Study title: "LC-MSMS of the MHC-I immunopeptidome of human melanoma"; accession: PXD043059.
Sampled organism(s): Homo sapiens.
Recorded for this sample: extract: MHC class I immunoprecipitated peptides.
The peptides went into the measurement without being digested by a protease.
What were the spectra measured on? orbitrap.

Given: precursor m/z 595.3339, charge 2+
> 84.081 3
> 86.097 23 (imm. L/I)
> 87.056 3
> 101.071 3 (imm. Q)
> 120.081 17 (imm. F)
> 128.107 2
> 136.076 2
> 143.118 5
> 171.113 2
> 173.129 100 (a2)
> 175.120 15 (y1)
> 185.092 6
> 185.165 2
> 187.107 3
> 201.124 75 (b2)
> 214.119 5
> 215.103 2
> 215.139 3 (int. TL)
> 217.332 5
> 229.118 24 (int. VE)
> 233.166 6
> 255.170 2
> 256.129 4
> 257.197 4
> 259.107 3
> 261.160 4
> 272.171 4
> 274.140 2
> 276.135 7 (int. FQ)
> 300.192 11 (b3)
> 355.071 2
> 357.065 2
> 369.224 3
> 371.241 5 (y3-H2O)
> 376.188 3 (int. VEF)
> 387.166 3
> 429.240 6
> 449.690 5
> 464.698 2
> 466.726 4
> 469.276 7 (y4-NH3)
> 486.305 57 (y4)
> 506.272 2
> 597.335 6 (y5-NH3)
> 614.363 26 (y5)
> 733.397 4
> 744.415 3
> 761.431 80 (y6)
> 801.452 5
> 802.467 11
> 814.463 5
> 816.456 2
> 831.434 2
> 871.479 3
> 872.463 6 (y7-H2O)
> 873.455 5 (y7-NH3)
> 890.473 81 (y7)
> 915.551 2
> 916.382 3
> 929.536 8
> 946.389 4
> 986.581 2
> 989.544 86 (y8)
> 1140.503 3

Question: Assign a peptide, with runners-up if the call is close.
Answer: SIVEFQPTLR
P(correct): 99%

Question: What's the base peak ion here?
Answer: The peak at m/z 173.129 is the ion a2, which here means the first 2 residues (SI), charge 1+, minus CO.